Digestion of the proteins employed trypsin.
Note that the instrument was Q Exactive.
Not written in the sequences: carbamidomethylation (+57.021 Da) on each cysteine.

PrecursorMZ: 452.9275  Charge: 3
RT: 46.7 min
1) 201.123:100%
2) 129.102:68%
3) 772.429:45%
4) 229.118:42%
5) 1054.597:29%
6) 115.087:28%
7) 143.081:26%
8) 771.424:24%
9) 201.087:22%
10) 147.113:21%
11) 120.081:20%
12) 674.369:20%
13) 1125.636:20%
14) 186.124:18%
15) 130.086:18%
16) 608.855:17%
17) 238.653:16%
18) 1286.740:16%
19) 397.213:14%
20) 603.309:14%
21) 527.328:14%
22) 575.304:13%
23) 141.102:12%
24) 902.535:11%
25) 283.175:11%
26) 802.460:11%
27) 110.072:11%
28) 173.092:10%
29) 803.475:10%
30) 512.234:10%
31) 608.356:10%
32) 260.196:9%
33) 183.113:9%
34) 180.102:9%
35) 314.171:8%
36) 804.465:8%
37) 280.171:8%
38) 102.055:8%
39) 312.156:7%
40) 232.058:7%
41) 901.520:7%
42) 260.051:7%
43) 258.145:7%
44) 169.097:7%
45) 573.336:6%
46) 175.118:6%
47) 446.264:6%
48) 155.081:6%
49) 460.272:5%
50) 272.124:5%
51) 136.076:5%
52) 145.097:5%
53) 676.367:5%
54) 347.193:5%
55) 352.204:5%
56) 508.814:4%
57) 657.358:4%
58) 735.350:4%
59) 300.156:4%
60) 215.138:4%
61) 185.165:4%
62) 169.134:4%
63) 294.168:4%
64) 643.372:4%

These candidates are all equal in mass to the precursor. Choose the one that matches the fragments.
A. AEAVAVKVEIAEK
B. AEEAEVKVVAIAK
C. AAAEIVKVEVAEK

Candidate C.

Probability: 0.99
Annotated peaks: 102.055: imm. E, 115.087: a2, 129.102: y1-H2O, 130.086: y1-NH3, 143.081: b2, 147.113: y1, 186.124: a3, 258.145: y2-H2O, 272.124: internal-AAE, 300.156: internal-EVA, 314.171: internal-AEI, 347.193: y3, 446.264: y4, 575.304: y5, 643.372: y12²⁺, 657.358: y6-NH3, 674.369: y6, 802.460: y7, 901.520: y8, 1125.636: y10-H2O